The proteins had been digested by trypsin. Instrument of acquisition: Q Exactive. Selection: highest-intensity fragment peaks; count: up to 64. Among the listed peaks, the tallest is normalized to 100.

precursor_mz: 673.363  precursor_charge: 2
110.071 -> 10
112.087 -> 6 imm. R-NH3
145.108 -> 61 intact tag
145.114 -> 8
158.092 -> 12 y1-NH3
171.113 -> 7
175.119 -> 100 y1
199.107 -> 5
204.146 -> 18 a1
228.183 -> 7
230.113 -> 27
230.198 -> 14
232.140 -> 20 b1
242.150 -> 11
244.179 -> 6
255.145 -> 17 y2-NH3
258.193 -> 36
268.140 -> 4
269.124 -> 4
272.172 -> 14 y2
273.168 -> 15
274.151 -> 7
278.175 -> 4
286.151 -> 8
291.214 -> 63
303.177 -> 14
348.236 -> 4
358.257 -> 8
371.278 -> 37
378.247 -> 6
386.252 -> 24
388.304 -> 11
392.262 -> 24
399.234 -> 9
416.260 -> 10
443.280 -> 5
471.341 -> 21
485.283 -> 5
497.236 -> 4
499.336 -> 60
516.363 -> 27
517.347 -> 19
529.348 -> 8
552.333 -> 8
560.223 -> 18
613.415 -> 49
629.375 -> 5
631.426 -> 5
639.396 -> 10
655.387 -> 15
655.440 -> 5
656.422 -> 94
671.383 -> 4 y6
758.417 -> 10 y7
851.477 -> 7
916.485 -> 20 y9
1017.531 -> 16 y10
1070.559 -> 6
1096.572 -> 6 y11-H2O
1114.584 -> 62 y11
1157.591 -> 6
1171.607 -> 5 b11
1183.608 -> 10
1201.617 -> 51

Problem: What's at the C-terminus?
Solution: Arginine, written R.

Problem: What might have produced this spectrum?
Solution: [iTRAQ4plex]-SPTGTSASQLPR [confident, 99%]